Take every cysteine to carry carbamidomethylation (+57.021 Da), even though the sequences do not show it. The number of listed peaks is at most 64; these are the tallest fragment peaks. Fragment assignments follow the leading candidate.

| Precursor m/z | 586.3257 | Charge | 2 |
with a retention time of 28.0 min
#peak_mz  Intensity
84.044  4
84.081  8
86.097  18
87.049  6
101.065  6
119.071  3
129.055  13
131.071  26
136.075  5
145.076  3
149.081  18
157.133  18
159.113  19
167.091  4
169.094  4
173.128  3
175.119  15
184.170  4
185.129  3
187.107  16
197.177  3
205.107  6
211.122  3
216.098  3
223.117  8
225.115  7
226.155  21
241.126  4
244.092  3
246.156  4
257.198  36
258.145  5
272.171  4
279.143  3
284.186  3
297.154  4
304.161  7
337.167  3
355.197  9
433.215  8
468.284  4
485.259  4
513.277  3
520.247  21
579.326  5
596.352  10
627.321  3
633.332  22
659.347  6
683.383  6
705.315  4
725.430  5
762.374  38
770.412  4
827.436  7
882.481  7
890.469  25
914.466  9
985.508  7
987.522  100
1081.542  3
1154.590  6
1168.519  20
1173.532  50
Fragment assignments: y(1) = 175.119; y(5) = 433.215; y(6) = 520.247; y(7) = 633.332; y(8) = 762.374; y(9) = 890.469; y(10) = 987.522; b(2) = 185.129; y(10)-H2O^2+ = 485.259; a(2) = 157.133; int LSG = 258.145; int PKE = 355.197; int IPKE = 468.284; immonium E-H2O = 84.044; immonium K-NH3 = 84.081; immonium L/I = 86.097
Best match: AIPKELSGGSGR [high, 99%]
Calculated mass: 1170.6357 Da; Precursor error: +1.0 ppm; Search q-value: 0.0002; Precursor neutral mass: 1170.637 Da

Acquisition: Recorded for this sample: organism: Physcomitrella patens. Proteolysis: trypsin. Spectrometer: Q Exactive.